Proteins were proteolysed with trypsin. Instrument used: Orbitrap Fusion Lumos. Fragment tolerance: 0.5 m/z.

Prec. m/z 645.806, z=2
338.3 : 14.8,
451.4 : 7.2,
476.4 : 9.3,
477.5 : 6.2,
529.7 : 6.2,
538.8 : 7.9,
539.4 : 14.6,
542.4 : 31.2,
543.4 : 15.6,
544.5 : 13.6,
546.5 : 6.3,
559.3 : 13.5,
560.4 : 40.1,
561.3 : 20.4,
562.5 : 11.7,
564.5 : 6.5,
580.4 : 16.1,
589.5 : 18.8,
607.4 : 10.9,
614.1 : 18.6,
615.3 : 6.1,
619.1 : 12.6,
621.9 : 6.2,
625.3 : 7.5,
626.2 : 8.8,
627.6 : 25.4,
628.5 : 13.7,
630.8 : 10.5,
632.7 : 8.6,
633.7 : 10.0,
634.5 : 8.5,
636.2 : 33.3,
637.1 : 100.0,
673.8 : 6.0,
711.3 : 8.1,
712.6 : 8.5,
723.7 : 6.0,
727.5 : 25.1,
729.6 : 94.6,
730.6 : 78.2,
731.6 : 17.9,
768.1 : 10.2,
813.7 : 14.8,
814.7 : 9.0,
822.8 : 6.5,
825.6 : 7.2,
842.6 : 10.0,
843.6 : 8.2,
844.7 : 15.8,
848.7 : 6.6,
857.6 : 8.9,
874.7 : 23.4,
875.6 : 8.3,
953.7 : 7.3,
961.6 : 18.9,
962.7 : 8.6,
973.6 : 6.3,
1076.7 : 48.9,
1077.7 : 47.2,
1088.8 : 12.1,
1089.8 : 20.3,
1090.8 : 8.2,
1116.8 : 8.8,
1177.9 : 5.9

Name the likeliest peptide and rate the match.
LTDSFM[+15.9949]ELYR (prob. 99%)

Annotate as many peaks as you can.
338.3  y2
451.4  y3
580.4  y4
727.5  y5
874.7  y6
961.6  y7
1076.7  y8
589.5  y9++
564.5  b5
711.3  b6
953.7  b8
546.5  b5-H2O
637.1  precursor-H2O++
875.6  y6 isotope
962.7  y7 isotope

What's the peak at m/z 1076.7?
At m/z 1076.7 the ion is y8, which denotes the last 8 residues (DSFMELYR), charge 1+.